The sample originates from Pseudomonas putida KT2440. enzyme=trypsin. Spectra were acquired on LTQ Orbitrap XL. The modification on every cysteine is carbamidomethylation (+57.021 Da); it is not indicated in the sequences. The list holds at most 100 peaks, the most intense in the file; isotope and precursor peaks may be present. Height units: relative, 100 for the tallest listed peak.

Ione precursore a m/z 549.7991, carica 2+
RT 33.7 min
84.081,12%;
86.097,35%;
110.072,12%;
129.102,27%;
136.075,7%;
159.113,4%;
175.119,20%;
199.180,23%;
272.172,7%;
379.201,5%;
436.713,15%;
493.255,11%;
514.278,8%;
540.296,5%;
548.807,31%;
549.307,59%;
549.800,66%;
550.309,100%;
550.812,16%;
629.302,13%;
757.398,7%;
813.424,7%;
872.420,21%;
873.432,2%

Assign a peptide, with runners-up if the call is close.
1. LLDKDNQPR [very strong]

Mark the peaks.
imm. K-NH3 84.081
imm. L/I 86.097
y1 175.119
a2 199.180
y2 272.172
y6^2 379.201
y7^2 436.713
y8^2 493.255
y4 514.278
p^2 549.800
y5 629.302
y6 757.398
y7 872.420